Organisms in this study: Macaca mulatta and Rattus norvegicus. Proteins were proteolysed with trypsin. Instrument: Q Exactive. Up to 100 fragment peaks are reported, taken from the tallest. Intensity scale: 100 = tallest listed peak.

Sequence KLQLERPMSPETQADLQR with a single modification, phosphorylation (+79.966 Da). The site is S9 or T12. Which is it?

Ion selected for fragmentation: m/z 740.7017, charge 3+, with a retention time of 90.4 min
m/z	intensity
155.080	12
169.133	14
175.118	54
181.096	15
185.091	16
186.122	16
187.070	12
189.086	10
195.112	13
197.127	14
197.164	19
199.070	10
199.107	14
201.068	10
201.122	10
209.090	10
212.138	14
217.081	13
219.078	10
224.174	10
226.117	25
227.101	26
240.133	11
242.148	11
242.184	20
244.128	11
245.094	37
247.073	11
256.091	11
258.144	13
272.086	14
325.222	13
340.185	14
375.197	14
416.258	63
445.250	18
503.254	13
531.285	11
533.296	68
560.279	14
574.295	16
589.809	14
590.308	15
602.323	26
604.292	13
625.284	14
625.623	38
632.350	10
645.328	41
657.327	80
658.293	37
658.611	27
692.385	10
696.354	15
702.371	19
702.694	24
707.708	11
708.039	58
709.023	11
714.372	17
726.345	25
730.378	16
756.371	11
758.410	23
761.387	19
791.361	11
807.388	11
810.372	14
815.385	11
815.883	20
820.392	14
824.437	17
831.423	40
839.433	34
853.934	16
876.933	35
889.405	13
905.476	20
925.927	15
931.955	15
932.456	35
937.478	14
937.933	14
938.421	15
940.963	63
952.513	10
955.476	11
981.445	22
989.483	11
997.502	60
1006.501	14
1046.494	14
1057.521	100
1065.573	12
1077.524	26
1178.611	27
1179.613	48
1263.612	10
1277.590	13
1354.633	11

Take y7 at 831.423 and y9 at 1057.521: this evidence fits S9 and not T12. The site is S9, and the peptide is written KLQLERPMS[Phospho]PETQADLQR.

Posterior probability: 0.99
Peak annotations: 175.12 = y1 +R | 416.26 = y3 +LQ | 531.29 = y4 +D | 602.32 = y5 +A | 730.38 = y6 +Q | 831.42 = y7 +T | 1057.52 = y9 +PE | 925.93 = y15^2+ | 1046.49 = y17^2+ +LQ | 242.18 = b2 +KL | 1354.63 = y12-H3PO4 | 820.39 = y14-H3PO4^2+ | 876.93 = y15-H3PO4^2+ | 940.96 = y16-H3PO4^2+ | 981.45 = y16-NH3^2+ | 997.50 = y17-H3PO4^2+ | 224.17 = b2-H2O | 1065.57 = b9-H3PO4 | 533.30 = b9-H3PO4^2+ | 853.93 = b15-H3PO4^2+ | 708.04 = parent-H3PO4^3+